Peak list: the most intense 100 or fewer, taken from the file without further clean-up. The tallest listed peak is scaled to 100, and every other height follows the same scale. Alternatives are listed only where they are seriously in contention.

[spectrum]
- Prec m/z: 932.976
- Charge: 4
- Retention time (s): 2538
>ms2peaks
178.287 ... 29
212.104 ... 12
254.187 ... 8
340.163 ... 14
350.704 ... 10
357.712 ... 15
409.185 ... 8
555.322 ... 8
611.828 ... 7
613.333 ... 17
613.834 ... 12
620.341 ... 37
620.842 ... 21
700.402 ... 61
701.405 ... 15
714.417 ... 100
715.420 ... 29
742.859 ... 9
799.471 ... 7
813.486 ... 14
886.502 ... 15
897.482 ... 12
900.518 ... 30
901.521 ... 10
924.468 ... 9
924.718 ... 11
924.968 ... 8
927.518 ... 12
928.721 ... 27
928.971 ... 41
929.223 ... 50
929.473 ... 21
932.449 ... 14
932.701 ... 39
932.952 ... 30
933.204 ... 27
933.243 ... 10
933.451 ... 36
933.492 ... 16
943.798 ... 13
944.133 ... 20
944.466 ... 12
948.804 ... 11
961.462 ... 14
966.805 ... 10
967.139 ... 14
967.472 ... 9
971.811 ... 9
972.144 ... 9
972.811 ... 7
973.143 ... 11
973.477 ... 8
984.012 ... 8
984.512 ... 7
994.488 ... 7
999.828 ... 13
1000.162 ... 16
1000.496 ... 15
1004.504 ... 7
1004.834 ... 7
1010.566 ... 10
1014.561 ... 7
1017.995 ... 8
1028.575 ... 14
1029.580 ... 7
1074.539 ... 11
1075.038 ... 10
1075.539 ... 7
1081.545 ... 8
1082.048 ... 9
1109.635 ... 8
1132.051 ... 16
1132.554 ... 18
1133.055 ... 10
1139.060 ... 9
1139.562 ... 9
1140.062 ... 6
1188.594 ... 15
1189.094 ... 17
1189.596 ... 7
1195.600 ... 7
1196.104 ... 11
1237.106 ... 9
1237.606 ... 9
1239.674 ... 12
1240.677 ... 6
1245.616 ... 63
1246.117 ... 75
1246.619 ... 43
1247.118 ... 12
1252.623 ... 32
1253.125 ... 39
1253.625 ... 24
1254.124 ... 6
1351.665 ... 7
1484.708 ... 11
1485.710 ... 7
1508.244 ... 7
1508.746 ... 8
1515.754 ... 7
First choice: none found

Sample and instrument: The sample derives from Escherichia coli. Recorded for this sample: fraction: peptide SEC fraction 5. Protein digestion was performed with trypsin. Setup: Orbitrap Fusion Lumos, HCD.